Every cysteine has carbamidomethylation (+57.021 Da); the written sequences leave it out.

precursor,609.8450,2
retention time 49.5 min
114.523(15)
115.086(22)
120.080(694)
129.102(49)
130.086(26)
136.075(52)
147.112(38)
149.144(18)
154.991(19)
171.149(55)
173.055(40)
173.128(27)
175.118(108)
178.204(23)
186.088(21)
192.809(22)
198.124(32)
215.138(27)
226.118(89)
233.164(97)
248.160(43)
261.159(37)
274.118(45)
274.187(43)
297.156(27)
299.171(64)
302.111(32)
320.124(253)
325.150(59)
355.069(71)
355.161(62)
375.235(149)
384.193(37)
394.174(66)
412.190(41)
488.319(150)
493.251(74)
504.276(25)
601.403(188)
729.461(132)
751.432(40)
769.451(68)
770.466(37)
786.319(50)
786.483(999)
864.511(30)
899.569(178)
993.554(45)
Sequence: GDFLGQLITVR
Probability correct: 0.99
Not ruled out: nothing close
Modified residues: none; Precursor error: -1.1 ppm; Cleavages seen: 9 of 10; Organism: Saccharomyces cerevisiae
Ions assigned: y1 +R at 175.12, y2 +V at 274.19, y3 +T at 375.24, y4 +I at 488.32, y5 +L at 601.40, y6 +Q at 729.46, y7 +G at 786.48, y8 +L at 899.57, b2 +GD at 173.06, b3 +F at 320.12, y7-NH3 at 769.45, b3-H2O at 302.11, internal GQ at 186.09, internal IT at 215.14, internal FL-CO at 233.16, internal FL at 261.16, internal LGQ at 299.17, imm. F at 120.08

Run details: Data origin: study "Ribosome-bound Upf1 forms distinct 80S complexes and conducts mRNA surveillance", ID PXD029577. Species: Saccharomyces cerevisiae. Protease: trypsin.